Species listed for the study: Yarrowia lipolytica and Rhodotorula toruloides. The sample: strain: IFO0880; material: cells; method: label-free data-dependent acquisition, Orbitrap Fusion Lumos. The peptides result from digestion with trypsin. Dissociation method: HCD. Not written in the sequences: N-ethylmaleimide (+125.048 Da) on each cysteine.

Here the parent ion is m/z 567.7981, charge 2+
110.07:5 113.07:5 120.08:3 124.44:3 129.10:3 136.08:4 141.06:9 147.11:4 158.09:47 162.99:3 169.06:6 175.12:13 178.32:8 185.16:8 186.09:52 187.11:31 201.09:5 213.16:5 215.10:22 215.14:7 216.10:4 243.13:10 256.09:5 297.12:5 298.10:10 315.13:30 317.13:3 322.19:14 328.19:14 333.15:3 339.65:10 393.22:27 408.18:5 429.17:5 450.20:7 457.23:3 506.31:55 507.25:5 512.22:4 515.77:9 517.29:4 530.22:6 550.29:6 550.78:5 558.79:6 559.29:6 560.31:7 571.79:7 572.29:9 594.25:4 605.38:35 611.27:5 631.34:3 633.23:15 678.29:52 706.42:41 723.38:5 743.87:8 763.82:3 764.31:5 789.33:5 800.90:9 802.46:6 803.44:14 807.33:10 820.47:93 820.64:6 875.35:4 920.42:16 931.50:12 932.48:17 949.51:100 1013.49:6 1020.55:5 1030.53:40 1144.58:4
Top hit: NAENTVLAFR
Assignment confidence: 99%
Elemental formula: C49H79N15O16
Theoretical neutral mass: 1133.5829 Da
Mass error: -1.1 ppm
Matched intensity: 60%
Bonds covered: 9 of 9
Neutral mass: 1133.582 Da
Order not shown by the fragments: none
Peak assignments: 120.08 immonium F; 158.09 a2; 169.06 b2-17; 175.12 y1; 185.16 internal VL-28; 186.09 b2; 201.09 internal AE; 213.16 internal VL; 216.10 internal NT; 297.12 b3-18; 298.10 b3-17; 315.13 b3; 322.19 y2; 393.22 y3; 429.17 b4; 506.31 y4; 530.22 b5; 558.79 precursor-18(2+); 559.29 precursor-17(2+); 605.38 y5; 611.27 b6-18; 706.42 y6; 802.46 y7-18; 803.44 y7-17; 820.47 y7; 931.50 y8-18; 932.48 y8-17; 949.51 y8; 1020.55 y9